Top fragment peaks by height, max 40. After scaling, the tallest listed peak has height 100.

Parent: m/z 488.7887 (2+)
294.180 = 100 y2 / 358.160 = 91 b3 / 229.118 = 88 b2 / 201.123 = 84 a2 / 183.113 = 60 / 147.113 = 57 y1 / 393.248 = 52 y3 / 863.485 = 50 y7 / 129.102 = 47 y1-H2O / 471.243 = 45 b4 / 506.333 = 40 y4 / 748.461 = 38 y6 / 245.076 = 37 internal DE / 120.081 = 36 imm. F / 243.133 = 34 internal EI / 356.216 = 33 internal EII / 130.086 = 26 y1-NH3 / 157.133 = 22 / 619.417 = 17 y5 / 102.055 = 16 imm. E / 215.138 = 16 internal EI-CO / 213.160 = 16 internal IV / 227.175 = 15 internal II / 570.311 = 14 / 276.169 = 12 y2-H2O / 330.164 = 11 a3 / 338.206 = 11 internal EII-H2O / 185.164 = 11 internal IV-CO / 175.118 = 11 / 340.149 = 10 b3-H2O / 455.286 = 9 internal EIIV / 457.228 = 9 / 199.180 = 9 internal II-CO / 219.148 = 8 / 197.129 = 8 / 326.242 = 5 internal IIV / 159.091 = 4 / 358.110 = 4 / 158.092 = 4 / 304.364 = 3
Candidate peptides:
  LDEIIVFK	near certain, 99%
Modified residues: none
Calculated mass: 975.5641 Da
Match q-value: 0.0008
Protein match: Glutathione transferase (PCOR1329_LOCUS39468, A0ABN9TJE8)
Protein positions: 228-235
Precursor neutral mass: 975.563 Da
Residues the ladder does not order: none

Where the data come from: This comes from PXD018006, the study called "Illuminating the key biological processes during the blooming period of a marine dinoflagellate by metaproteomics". The sample under study is from Prorocentrum donghaiense. Sample conditions: material: cells (field phytoplankton); setting: coastal sea, dinoflagellate bloom area; extract: tryptic peptides, high-pH reversed-phase fraction. The proteins were cleaved with trypsin. Recorded with HCD fragmentation (instrument: Q Exactive HF).